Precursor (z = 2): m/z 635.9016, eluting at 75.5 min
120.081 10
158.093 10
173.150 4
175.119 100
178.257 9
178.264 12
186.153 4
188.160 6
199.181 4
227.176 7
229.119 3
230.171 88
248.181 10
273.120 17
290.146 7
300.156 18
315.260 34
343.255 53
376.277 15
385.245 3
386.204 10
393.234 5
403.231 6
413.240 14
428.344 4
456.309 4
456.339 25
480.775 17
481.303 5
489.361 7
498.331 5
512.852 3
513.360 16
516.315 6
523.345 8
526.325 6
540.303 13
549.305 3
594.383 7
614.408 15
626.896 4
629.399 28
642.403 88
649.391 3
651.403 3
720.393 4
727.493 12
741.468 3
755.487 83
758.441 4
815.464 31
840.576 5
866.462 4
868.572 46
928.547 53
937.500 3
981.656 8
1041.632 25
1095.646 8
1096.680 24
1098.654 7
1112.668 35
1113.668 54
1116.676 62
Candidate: (tmt)-LLGELLLDR, likely; (tmt)-LLGELILDR, unlikely
Measured neutral mass: 1269.789 Da
Peak identities, taking the likeliest candidate:
120.081 10 n/a
158.093 10 y_1-NH3
173.150 4 n/a
175.119 100 y_1
178.257 9 n/a
178.264 12 n/a
186.153 4 n/a
188.160 6 n/a
199.181 4 int. LL-CO
227.176 7 int. LL
229.119 3 int. LD
230.171 88 cleaved tag
248.181 10 n/a
273.120 17 y_2-NH3
290.146 7 y_2
300.156 18 int. LGE
315.260 34 a_1
343.255 53 b_1
376.277 15 n/a
385.245 3 n/a
386.204 10 y_3-NH3
393.234 5 n/a
403.231 6 y_3
413.240 14 int. LGEL
428.344 4 a_2
456.309 4 n/a
456.339 25 b_2
480.775 17 n/a
481.303 5 n/a
489.361 7 n/a
498.331 5 n/a
512.852 3 n/a
513.360 16 b_3
516.315 6 y_4
523.345 8 n/a
526.325 6 n/a
540.303 13 n/a
549.305 3 n/a
594.383 7 n/a
614.408 15 a_4
626.896 4 precursor-H2O++
629.399 28 y_5
642.403 88 b_4
649.391 3 n/a
651.403 3 n/a
720.393 4 n/a
727.493 12 a_5
741.468 3 n/a
755.487 83 b_5
758.441 4 y_6
815.464 31 y_7
840.576 5 a_6
866.462 4 n/a
868.572 46 b_6
928.547 53 y_8
937.500 3 n/a
981.656 8 b_7
1041.632 25 n/a
1095.646 8 n/a
1096.680 24 b_8
1098.654 7 n/a
1112.668 35 n/a
1113.668 54 n/a
1116.676 62 n/a

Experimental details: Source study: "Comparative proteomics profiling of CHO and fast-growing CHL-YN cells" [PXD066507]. Organism(s): Cricetulus griseus. The sample was digested using trypsin. The mass spectrometer used was Orbitrap Fusion Lumos, with HCD as the fragmentation method.